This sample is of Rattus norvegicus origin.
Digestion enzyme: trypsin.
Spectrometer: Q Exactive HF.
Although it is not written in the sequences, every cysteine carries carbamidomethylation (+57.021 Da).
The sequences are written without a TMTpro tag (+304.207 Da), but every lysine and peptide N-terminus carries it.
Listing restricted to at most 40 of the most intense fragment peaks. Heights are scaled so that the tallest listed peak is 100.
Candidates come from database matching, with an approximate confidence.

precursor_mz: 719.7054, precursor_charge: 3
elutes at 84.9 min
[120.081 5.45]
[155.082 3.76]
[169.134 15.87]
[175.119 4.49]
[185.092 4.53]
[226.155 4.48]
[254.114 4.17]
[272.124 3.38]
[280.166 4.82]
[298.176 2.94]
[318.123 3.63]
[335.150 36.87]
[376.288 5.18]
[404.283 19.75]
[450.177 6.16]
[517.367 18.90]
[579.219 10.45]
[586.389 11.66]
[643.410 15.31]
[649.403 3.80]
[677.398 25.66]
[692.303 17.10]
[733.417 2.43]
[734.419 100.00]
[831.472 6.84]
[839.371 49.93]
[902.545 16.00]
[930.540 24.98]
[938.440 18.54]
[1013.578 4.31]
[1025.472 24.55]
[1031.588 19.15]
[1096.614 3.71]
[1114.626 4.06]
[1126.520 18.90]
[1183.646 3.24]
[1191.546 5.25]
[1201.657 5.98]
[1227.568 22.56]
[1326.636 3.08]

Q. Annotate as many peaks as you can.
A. {"734.419": "b4", "839.371": "y6", "335.150": "y2", "677.398": "b3", "930.540": "b6", "1025.472": "y8", "1227.568": "y10", "404.283": "b1", "1031.588": "b7", "517.367": "b2", "1126.520": "y9", "938.440": "y7", "692.303": "y5", "902.545": "a6", "579.219": "y4", "831.472": "b5", "450.177": "y3", "1201.657": "b9-H2O", "120.081": "immonium F", "376.288": "a1", "280.166": "int. PVT-H2O", "175.119": "y1", "1013.578": "b7-H2O", "1114.626": "b8-H2O", "649.403": "a3", "155.082": "int. GP", "318.123": "y2-NH3", "1326.636": "y11", "298.176": "int. PVT"}

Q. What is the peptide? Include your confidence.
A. VLCGPVTTSVFLEDCR
Match probability: 99%

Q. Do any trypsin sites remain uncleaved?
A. No site was missed.

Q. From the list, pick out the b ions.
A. b1, b2, b3, b4, b5, b6 and b7.

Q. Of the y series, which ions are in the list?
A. y1, y2, y3, y4, y5, y6, y7, y8, y9, y10 and y11.

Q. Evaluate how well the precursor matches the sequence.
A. Since the calculated m/z is 719.7050, the error works out to +0.6 ppm.